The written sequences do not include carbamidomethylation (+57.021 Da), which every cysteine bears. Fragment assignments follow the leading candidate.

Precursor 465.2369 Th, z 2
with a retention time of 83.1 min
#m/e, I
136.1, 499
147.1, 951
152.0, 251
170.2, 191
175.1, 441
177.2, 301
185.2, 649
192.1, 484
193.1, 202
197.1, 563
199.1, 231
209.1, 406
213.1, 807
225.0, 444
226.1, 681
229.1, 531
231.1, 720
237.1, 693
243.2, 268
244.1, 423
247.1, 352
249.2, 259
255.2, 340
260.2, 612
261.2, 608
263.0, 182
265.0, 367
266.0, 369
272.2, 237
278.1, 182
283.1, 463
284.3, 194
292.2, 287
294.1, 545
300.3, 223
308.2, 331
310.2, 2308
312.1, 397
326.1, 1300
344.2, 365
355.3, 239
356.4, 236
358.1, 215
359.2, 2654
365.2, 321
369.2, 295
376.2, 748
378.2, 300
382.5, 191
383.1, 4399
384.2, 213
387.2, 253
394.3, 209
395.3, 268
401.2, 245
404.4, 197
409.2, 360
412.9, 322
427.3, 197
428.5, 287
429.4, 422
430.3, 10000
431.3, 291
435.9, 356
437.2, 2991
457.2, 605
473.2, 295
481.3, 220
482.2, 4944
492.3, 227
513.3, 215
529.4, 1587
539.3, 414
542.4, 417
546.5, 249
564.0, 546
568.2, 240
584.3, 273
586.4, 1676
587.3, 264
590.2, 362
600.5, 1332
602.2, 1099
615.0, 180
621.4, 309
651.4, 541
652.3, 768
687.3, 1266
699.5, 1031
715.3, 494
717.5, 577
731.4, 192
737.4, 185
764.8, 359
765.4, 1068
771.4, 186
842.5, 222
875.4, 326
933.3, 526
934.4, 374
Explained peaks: y1 +K (147.1) | y2 +Y (310.2) | y3 +F (457.2) | y4 +E (586.4) | y5 +T (687.3) | b2 +EL (243.2) | b3 +T (344.2) | b4 +E (473.2) | y2-H2O (292.2) | b3-H2O (326.1) | b5-H2O (602.2) | b6-H2O (765.4) | imm(Y) (136.1) | y4 13C (587.3)
Peptide call: ELTEFYK (good)
Theoretical neutral mass: 928.4542 Da
Mass error: +5.4 ppm
Backbone bonds with an ion: 5 of 6
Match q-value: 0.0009
Protein match: Domain found in IF2B/IF5 family protein (CGC20_2380, A0A3Q8IE42)
Position in protein: 288-294
Residues the ladder does not order: E1-L2

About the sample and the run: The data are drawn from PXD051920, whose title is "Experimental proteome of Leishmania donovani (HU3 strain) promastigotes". Biological source: Leishmania donovani. Sample conditions: strain: HU3; material: promastigote cells; time: mid-logarithmic growth phase; medium: RPMI with 10% fetal bovine serum and hemin. The digestion used trypsin. Spectrometer: LTQ Orbitrap Velos. Expect fragment mass errors of up to 0.5 m/z.